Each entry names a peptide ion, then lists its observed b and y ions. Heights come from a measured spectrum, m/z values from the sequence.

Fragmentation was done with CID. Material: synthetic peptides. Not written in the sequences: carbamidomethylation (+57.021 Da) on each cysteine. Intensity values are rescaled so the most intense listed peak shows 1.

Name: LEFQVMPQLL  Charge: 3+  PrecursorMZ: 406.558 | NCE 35
132.10 ... 1.00 y1
243.13 ... 0.40 b2
245.19 ... 0.29 y2
373.24 ... 0.24 y3
390.20 ... 0.34 b3
518.26 ... 0.13 b4
601.34 ... 0.28 y5
617.33 ... 0.03 b5
700.41 ... 0.04 y6
828.46 ... 0.03 y7
845.42 ... 0.01 b7
973.48 ... 0.02 b8
975.53 ... 0.01 y8

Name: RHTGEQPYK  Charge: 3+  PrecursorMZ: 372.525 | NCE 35
147.11 ... 0.04 y1
198.11 ... 0.01 b3^2+
204.12 ... 0.02 y3^2+
268.15 ... 0.02 y4^2+
291.14 ... 0.02 b5^2+
294.17 ... 1.00 b2
310.18 ... 0.02 y2
332.67 ... 0.04 y5^2+
355.17 ... 0.57 b6^2+
361.18 ... 0.15 y6^2+
395.21 ... 0.01 b3
403.70 ... 0.03 b7^2+
407.23 ... 0.05 y3
411.70 ... 0.03 y7^2+
452.24 ... 0.02 b4
480.23 ... 0.02 y8^2+
485.23 ... 0.07 b8^2+
535.29 ... 0.01 y4
581.28 ... 0.01 b5
664.33 ... 0.01 y5
709.34 ... 0.01 b6
721.35 ... 0.01 y6
822.40 ... 0.01 y7

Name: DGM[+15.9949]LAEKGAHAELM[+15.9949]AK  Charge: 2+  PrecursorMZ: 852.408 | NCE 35
320.09 ... 0.13 b3
365.19 ... 0.11 y3
433.18 ... 0.05 b4
445.21 ... 0.02 b9^2+
472.24 ... 0.02 y9^2+
478.27 ... 0.30 y4
504.21 ... 0.17 b5
536.28 ... 0.04 y10^2+
549.26 ... 0.04 b11^2+
600.81 ... 0.07 y11^2+
607.31 ... 0.19 y5
633.25 ... 0.30 b6
636.32 ... 0.18 y12^2+
670.32 ... 0.13 b13^2+
678.35 ... 0.30 y6
692.87 ... 0.22 y13^2+
743.84 ... 0.29 b14^2+
761.35 ... 0.22 b7
766.38 ... 0.11 y14^2+
779.36 ... 0.76 b15^2+
815.41 ... 0.44 y7
818.37 ... 0.14 b8
886.45 ... 0.17 y8
889.41 ... 0.21 b9
943.47 ... 1.00 y9
1026.47 ... 0.22 b10
1071.56 ... 0.50 y10
1097.50 ... 0.15 b11
1200.60 ... 0.30 y11
1226.55 ... 0.35 b12
1271.64 ... 0.16 y12
1339.63 ... 0.23 b13
1384.73 ... 0.02 y13
1486.67 ... 0.05 b14
1557.70 ... 0.01 b15

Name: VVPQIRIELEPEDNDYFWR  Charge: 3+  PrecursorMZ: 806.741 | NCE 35
296.20 ... 0.01 b3
347.22 ... 0.01 b6^2+
361.20 ... 0.08 y2
424.26 ... 0.01 b4
468.29 ... 0.02 b8^2+
508.22 ... 0.12 y7^2+
508.27 ... 0.12 y3
524.83 ... 0.06 b9^2+
537.34 ... 0.02 b5
589.35 ... 0.33 b10^2+
621.26 ... 1.00 y9^2+
671.33 ... 0.11 y4
685.79 ... 0.10 y10^2+
693.44 ... 0.03 b6
702.40 ... 0.03 b12^2+
759.91 ... 0.03 b13^2+
786.36 ... 0.05 y5
874.45 ... 0.04 b15^2+
900.40 ... 0.09 y6
935.57 ... 0.07 b8
941.44 ... 0.10 y14^2+
955.98 ... 0.12 b16^2+
997.98 ... 0.10 y15^2+
1015.43 ... 0.09 y7
1029.51 ... 0.13 b17^2+
1048.65 ... 0.12 b9
1062.01 ... 0.05 y16^2+
1144.47 ... 0.04 y8
1160.07 ... 0.01 y18^2+
1177.69 ... 0.49 b10
1241.52 ... 0.54 y9
1274.75 ... 0.01 b11
1370.56 ... 0.05 y10
1403.79 ... 0.01 b12
1483.65 ... 0.01 y11
1612.69 ... 0.01 y12
1725.78 ... 0.01 y13

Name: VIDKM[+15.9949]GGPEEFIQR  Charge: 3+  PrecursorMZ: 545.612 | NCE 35
175.12 ... 0.01 y1
208.63 ... 0.01 y3^2+
213.16 ... 0.07 b2
282.17 ... 0.01 y4^2+
302.16 ... 0.01 b5^2+
303.18 ... 0.03 y2
328.19 ... 0.01 b3
330.67 ... 0.01 b6^2+
346.69 ... 0.01 y5^2+
359.18 ... 0.01 b7^2+
407.71 ... 0.01 b8^2+
411.21 ... 0.01 y6^2+
416.26 ... 0.07 y3
456.28 ... 0.01 b4
459.74 ... 0.06 y7^2+
472.23 ... 0.04 b9^2+
488.25 ... 0.01 y8^2+
516.76 ... 0.01 y9^2+
536.75 ... 0.07 b10^2+
563.33 ... 0.09 y4
590.28 ... 0.01 y10^2+
603.32 ... 0.01 b5
610.29 ... 0.04 b11^2+
654.32 ... 0.04 y11^2+
660.34 ... 0.01 b6
666.83 ... 0.02 b12^2+
692.37 ... 0.06 y5
711.84 ... 1.00 y12^2+
717.36 ... 0.03 b7
730.86 ... 0.01 b13^2+
768.38 ... 0.10 y13^2+
814.41 ... 0.01 b8
821.42 ... 0.01 y6
918.47 ... 0.01 y7
943.46 ... 0.01 b9
975.49 ... 0.01 y8
1032.51 ... 0.01 y9
1072.50 ... 0.01 b10
1179.55 ... 0.01 y10
1219.57 ... 0.01 b11
1332.65 ... 0.01 b12

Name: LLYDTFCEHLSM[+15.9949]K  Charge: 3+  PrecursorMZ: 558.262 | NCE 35
191.09 ... 0.01 y3^2+
227.18 ... 0.06 b2
294.15 ... 0.01 y2
316.17 ... 0.01 y5^2+
381.18 ... 0.01 y3
390.24 ... 0.01 b3
460.70 ... 0.01 y7^2+
494.26 ... 0.02 y4
505.27 ... 0.02 b4
534.24 ... 0.02 y8^2+
584.76 ... 0.07 y9^2+
590.26 ... 0.01 b9^2+
606.31 ... 0.01 b5
631.32 ... 0.01 y5
642.27 ... 0.08 y10^2+
646.80 ... 0.01 b10^2+
690.32 ... 0.01 b11^2+
723.81 ... 1.00 y11^2+
753.38 ... 0.01 b6
760.37 ... 0.01 y6
763.84 ... 0.01 b12^2+
780.35 ... 0.06 y12^2+
913.41 ... 0.01 b7
920.40 ... 0.01 y7
1042.45 ... 0.01 b8
1067.46 ... 0.01 y8
1168.51 ... 0.01 y9
1179.51 ... 0.01 b9
1283.54 ... 0.01 y10

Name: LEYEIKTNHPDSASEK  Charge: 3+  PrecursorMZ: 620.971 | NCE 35
182.10 ... 0.01 y3^2+
243.13 ... 0.10 b2
276.16 ... 0.01 y2
363.19 ... 0.01 y3
367.17 ... 0.10 y7^2+
406.20 ... 0.03 b3
434.22 ... 0.01 y4
435.70 ... 0.03 y8^2+
439.24 ... 0.01 b7^2+
492.72 ... 0.01 y9^2+
496.26 ... 0.01 b8^2+
521.26 ... 0.06 y5
543.25 ... 0.07 y10^2+
564.79 ... 0.07 b9^2+
607.29 ... 0.09 y11^2+
613.31 ... 0.01 b10^2+
636.28 ... 0.03 y6
648.32 ... 0.02 b5
663.84 ... 0.17 y12^2+
670.83 ... 0.03 b11^2+
714.34 ... 0.01 b12^2+
728.36 ... 0.13 y13^2+
733.34 ... 0.24 y7
749.86 ... 0.01 b13^2+
776.42 ... 0.01 b6
793.38 ... 0.02 b14^2+
809.89 ... 1.00 y14^2+
857.90 ... 0.10 b15^2+
870.40 ... 0.01 y8
874.41 ... 0.11 y15^2+
877.47 ... 0.01 b7
984.44 ... 0.01 y9
991.51 ... 0.01 b8
1085.49 ... 0.01 y10
1128.57 ... 0.05 b9
1213.58 ... 0.01 y11
1326.66 ... 0.01 y12
1455.71 ... 0.01 y13

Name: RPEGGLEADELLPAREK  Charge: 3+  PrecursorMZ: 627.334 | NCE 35
220.62 ... 0.01 b4^2+
249.13 ... 0.01 b5^2+
254.16 ... 0.02 b2
276.16 ... 0.01 y2
300.68 ... 0.08 y5^2+
357.22 ... 0.04 y6^2+
370.19 ... 0.02 b7^2+
383.20 ... 0.01 b3
405.71 ... 0.02 b8^2+
413.76 ... 0.02 y7^2+
432.26 ... 0.01 y3
440.23 ... 0.01 b4
463.22 ... 0.06 b9^2+
478.28 ... 0.07 y8^2+
497.25 ... 0.02 b5
503.29 ... 0.03 y4
527.74 ... 0.29 b10^2+
535.80 ... 0.01 y9^2+
571.31 ... 0.05 y10^2+
584.29 ... 0.33 b11^2+
600.35 ... 1.00 y5
610.33 ... 0.05 b6
635.84 ... 0.01 y11^2+
640.83 ... 0.10 b12^2+
689.35 ... 0.01 b13^2+
692.38 ... 0.01 y12^2+
713.43 ... 0.21 y6
720.89 ... 0.01 y13^2+
724.87 ... 0.01 b14^2+
739.37 ... 0.07 b7
749.40 ... 0.03 y14^2+
802.92 ... 0.03 b15^2+
810.41 ... 0.05 b8
813.92 ... 0.03 y15^2+
826.51 ... 0.08 y7
862.45 ... 0.05 y16^2+
867.44 ... 0.07 b16^2+
925.44 ... 0.10 b9
955.56 ... 0.02 y8
1054.48 ... 0.23 b10
1070.58 ... 0.01 y9
1141.62 ... 0.01 y10
1167.56 ... 0.16 b11
1270.66 ... 0.01 y11
1280.65 ... 0.04 b12

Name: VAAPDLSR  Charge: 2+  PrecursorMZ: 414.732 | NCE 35
171.11 ... 0.46 b2
175.12 ... 0.01 y1
242.15 ... 0.39 b3
262.15 ... 0.01 y2
294.16 ... 0.18 y5^2+
329.68 ... 0.70 y6^2+
339.20 ... 0.01 b4
365.20 ... 0.01 y7^2+
375.24 ... 0.02 y3
454.23 ... 0.01 b5
490.26 ... 0.02 y4
567.31 ... 0.01 b6
587.31 ... 1.00 y5
654.35 ... 0.01 b7
658.35 ... 0.74 y6
729.39 ... 0.10 y7

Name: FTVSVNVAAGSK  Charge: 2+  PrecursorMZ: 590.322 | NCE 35
234.14 ... 0.02 y2
249.12 ... 0.24 b2
291.17 ... 0.08 y3
348.19 ... 0.05 b3
362.20 ... 0.13 y4
373.21 ... 0.01 y8^2+
416.73 ... 0.01 y9^2+
433.24 ... 0.19 y5
435.22 ... 0.08 b4
466.26 ... 0.27 y10^2+
516.79 ... 0.22 y11^2+
532.31 ... 0.10 y6
534.29 ... 0.08 b5
646.35 ... 0.71 y7
648.34 ... 0.03 b6
745.42 ... 0.32 y8
747.40 ... 0.04 b7
818.44 ... 0.04 b8
832.45 ... 1.00 y9
889.48 ... 0.03 b9
931.52 ... 1.00 y10
946.50 ... 0.01 b10
1032.57 ... 0.06 y11
1033.53 ... 0.05 b11

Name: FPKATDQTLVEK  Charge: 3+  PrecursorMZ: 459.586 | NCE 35
147.11 ... 0.07 y1
187.12 ... 0.03 b3^2+
244.66 ... 0.11 y4^2+
245.13 ... 0.11 b2
273.16 ... 0.03 b5^2+
276.16 ... 0.09 y2
295.18 ... 0.09 y5^2+
330.67 ... 0.54 b6^2+
359.21 ... 0.15 y6^2+
373.22 ... 0.02 b3
375.22 ... 0.61 y3
394.70 ... 0.48 b7^2+
416.72 ... 0.10 y7^2+
444.26 ... 0.01 b4
445.22 ... 0.33 b8^2+
467.25 ... 0.01 y8^2+
488.31 ... 0.83 y4
501.77 ... 0.17 b9^2+
502.77 ... 0.03 y9^2+
545.31 ... 0.07 b5
551.30 ... 0.09 b10^2+
566.81 ... 0.52 y10^2+
589.36 ... 1.00 y5
615.34 ... 0.88 y11^2+
615.82 ... 0.93 b11^2+
660.34 ... 0.24 b6
717.41 ... 0.19 y6
788.39 ... 0.12 b7
832.44 ... 0.01 y7
889.44 ... 0.08 b8
1002.53 ... 0.01 b9
1004.53 ... 0.01 y9
1101.59 ... 0.01 b10
1132.62 ... 0.01 y10